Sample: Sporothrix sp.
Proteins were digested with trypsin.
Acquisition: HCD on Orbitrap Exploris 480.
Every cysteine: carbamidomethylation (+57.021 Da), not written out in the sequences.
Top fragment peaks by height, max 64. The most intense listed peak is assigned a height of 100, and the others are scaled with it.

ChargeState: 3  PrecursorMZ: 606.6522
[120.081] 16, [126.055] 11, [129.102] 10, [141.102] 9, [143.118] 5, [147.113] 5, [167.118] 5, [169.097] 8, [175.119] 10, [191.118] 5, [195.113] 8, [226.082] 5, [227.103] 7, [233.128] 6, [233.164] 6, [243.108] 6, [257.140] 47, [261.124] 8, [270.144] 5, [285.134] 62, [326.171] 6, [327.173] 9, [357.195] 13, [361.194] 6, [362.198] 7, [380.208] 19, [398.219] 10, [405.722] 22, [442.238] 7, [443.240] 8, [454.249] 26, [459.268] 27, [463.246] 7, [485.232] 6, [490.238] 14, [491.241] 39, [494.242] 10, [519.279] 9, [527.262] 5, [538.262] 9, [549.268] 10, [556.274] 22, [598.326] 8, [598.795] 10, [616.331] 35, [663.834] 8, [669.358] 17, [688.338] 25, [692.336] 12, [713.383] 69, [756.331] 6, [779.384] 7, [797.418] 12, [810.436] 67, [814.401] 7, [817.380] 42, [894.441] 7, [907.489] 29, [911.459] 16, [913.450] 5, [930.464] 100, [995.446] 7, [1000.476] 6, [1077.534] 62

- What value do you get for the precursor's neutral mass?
  1816.935 Da, found by subtracting 1.00728 from the m/z and multiplying the difference by 3.

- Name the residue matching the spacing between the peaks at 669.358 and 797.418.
  A difference of 128.060 is observed; it matches glutamine (Q), residue mass 128.059.

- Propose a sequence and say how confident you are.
  APTASQIQNPPPPPSSTK
P(correct): 99%

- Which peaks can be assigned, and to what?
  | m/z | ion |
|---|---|
| 147.113 | y1 |
| 519.279 | y5 |
| 616.331 | y6 |
| 713.383 | y7 |
| 357.195 | y7++ |
| 810.436 | y8 |
| 405.722 | y8++ |
| 907.489 | y9 |
| 454.249 | y9++ |
| 169.097 | b2 |
| 270.144 | b3 |
| 556.274 | b6 |
| 669.358 | b7 |
| 797.418 | b8 |
| 911.459 | b9 |
| 129.102 | y1-H2O |
| 598.326 | y6-H2O |
| 538.262 | b6-H2O |
| 141.102 | a2 |

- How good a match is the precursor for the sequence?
  Taking 606.6513 as the calculated m/z, the error equals +1.6 ppm.